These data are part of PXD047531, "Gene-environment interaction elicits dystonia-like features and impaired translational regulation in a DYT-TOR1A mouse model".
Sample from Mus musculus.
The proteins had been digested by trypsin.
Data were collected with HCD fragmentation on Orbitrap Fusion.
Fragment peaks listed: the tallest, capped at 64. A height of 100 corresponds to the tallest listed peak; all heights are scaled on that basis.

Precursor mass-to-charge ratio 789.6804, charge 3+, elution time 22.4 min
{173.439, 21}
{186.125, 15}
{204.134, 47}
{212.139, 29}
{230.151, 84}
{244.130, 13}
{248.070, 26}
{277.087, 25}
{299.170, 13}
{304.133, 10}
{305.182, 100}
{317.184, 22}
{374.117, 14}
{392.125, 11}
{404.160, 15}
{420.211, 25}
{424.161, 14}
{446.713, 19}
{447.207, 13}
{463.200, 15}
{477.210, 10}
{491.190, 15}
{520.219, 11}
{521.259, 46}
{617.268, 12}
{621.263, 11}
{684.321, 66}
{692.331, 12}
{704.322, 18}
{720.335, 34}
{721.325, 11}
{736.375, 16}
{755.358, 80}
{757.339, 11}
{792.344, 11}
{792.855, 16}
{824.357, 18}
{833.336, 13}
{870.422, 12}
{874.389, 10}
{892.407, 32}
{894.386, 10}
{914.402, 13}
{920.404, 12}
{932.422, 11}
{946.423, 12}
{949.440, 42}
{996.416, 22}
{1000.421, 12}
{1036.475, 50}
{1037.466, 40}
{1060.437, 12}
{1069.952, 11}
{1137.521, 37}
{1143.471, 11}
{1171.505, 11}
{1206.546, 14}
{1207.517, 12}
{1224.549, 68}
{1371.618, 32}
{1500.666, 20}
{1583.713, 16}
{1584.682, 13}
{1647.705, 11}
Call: TKSC[Carbamidomethyl]SGVM[Oxidation]EFSTSGHAYTDTGK, very strong, 99%
Chemical formula: C97H151N27O38S2
Precursor mass error: +1.6 ppm
Bonds covered: 18 of 21
Source protein: Non-selective voltage-gated ion channel VDAC3 (Vdac3, Q5EBQ0)
Protein's organism: Mus musculus
Measured neutral mass: 2366.019 Da
Stretches of unproven order: T1-K2, S5-G6, G21-K22
Peak labels: 186.125 = y2-H2O, 204.134 = y2, 212.139 = b2-H2O, 230.151 = b2, 244.130 = int(SGV), 248.070 = int(SC[Carbamidomethyl]), 277.087 = int(M[Oxidation]E), 299.170 = b3-H2O, 304.133 = int(GVM[Oxidation]), 305.182 = y3, 317.184 = b3, 392.125 = int(SC[Carbamidomethyl]SG), 404.160 = int(C[Carbamidomethyl]SGV), 420.211 = y4, 446.713 = y8^2, 463.200 = int(KSC[Carbamidomethyl]S), 477.210 = b4, 521.259 = y5, 621.263 = b6, 684.321 = y6, 720.335 = b7, 755.358 = y7, 824.357 = y15^2, 892.407 = y8, 932.422 = y9-NH3, 949.440 = y9, 996.416 = b9, 1036.475 = y10, 1060.437 = y20-H2O^2, 1137.521 = y11, 1143.471 = b10, 1206.546 = y12-H2O, 1207.517 = y12-NH3, 1224.549 = y12, 1371.618 = y13, 1500.666 = y14, 1647.705 = y15